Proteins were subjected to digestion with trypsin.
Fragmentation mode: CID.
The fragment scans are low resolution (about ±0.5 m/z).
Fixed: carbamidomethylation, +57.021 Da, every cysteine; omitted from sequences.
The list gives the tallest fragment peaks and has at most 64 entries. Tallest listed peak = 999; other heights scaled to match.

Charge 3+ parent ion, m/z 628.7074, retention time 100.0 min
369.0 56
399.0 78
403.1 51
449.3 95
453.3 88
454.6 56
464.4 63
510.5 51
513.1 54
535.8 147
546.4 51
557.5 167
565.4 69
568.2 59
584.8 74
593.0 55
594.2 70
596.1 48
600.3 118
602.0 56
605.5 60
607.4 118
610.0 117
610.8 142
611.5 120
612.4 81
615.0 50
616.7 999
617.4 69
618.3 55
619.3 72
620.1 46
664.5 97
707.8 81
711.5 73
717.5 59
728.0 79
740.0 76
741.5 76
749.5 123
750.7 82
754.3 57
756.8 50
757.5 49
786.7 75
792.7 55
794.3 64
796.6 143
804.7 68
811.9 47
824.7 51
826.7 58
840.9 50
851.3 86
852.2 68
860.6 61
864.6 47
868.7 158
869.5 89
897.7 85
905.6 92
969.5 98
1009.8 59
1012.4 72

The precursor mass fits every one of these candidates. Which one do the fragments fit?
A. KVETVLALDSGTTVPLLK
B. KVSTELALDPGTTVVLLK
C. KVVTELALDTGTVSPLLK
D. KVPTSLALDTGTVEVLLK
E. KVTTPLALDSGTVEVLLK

Answer: C (KVVTELALDTGTVSPLLK).

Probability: 99%
Explained peaks:
mz,ion
453.3,y4-NH3+
535.8,b10++
557.5,y5+ or b5+
615.0,b12++
664.5,y13++ or b13++
707.8,b14++
741.5,b7+
757.5,y7+
796.6,y8-H2O+
969.5,b9+